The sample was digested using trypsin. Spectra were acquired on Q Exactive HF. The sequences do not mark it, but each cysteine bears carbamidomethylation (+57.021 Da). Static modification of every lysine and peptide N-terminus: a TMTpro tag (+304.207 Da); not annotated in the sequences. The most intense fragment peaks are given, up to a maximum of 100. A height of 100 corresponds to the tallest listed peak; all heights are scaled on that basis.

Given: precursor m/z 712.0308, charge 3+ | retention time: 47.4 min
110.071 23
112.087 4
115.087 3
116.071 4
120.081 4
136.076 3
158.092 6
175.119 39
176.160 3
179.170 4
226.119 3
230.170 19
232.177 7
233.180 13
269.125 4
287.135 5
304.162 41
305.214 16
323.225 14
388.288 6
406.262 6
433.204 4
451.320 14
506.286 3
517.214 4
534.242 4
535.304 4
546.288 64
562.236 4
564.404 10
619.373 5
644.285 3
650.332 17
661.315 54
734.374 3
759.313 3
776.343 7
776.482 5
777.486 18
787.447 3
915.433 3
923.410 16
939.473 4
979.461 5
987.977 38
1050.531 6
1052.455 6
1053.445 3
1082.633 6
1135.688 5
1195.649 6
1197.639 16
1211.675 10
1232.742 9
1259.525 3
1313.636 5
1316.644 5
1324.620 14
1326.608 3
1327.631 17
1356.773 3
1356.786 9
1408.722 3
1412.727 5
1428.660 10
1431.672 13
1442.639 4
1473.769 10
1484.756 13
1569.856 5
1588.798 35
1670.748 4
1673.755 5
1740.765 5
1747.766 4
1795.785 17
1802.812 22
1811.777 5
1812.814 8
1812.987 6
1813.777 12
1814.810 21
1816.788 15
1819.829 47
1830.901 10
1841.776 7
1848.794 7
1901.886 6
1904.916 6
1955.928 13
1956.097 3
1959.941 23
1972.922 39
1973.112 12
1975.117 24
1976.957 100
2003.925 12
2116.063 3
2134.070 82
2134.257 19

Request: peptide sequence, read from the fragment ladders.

The neutral mass is 2133.071 Da for the 3+ precursor at m/z 712.0308.

From a start of water plus a proton (19.018), the y ions read from the C-terminal end:
y1 175.119: +156.101 = R
y2 304.162: +129.043 = E
y3 433.204: +129.042 = E
y4 546.288: +113.084 = L/I
y5 661.315: +115.027 = D
y6 776.343: +115.028 = D
y7 923.410: +147.067 = F
y8 1052.455: +129.045 = E
y9 1484.756: +432.301 = K(+304.21)
MH+ exceeds the last y ion by 649.32, corresponding to an unassigned stretch

For the b series, read from the N-terminus and start from a proton (1.007):
b1 406.262: +405.255 = T with the terminal +304.21
b2 535.304: +129.042 = E
b3 650.332: +115.028 = D
b4 1082.633: +432.301 = K(+304.21)
b5 1211.675: +129.042 = E
b7 1473.769: +262.094 = a mass that would fit D + F, or M + M
b8 1588.798: +115.029 = D

matched_peptide = TEDKEFDDLEER; calculated_mass = 2133.072 Da. The masses do not tell L from I, so that choice is not read from the ladders.

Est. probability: 99%
Matched peaks: 112.087 immonium R-NH3, 120.081 immonium F, 158.092 y1-NH3, 175.119 y1, 287.135 y2-NH3, 304.162 y2, 305.214 intact tag, 406.262 b1, 433.204 y3, 535.304 b2, 546.288 y4, 644.285 y5-NH3, 650.332 b3, 661.315 y5, 734.374 y9-NH3(2+), 759.313 y6-NH3, 776.343 y6, 923.410 y7, 1052.455 y8, 1082.633 b4, 1211.675 b5, 1473.769 b7, 1484.756 y9, 1588.798 b8, 2134.070 p